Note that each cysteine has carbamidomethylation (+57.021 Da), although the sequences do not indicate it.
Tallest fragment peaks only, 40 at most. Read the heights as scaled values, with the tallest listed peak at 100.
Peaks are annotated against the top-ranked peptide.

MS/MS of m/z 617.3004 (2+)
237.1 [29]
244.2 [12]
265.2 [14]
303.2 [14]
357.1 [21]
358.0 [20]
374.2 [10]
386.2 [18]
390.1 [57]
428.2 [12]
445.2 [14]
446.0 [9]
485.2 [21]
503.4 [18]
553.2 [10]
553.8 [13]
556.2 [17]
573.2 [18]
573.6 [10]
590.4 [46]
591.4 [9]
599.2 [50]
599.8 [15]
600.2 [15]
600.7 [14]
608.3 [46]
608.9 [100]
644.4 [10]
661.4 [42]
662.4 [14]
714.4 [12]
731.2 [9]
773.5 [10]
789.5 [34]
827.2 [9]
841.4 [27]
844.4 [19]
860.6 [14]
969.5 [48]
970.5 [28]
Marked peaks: 303.2 -> y2, 390.1 -> y3, 503.4 -> y4, 590.4 -> y5, 661.4 -> y6, 789.5 -> y7, 860.6 -> y8, 553.2 -> y10(2+), 374.2 -> b4, 445.2 -> b5, 573.2 -> b6, 731.2 -> b8, 844.4 -> b9, 357.1 -> b4-NH3, 428.2 -> b5-NH3, 556.2 -> b6-NH3, 644.4 -> b7 or y6-NH3, 608.3 -> parent-H2O(2+), 591.4 -> y5 isotope, 662.4 -> y6 isotope
Assignment: GAMNAQASLSQR [99%]
Mass error: -5.6 ppm | Intensity explained: 48% | Backbone bonds with an ion: 8 of 11 | Protein: Magnesium transporter (AB1Y20_022624, A0AB34JGS3) | Residues: 372-383 | Order taken from the database: G1-A2, M3-N4, Q11-R12

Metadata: Sample: Prymnesium parvum. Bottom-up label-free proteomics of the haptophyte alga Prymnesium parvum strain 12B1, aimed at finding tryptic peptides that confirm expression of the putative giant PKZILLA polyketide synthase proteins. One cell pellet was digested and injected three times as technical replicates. Recorded for this sample: strain: 12B1; material: lyophilized cell pellet; extract: tryptic peptides (urea/SDS lysate). Cleaved with trypsin. Run on Orbitrap Fusion, fragmented with CID. Fragments were measured at unit resolution, so match them within 0.5 m/z.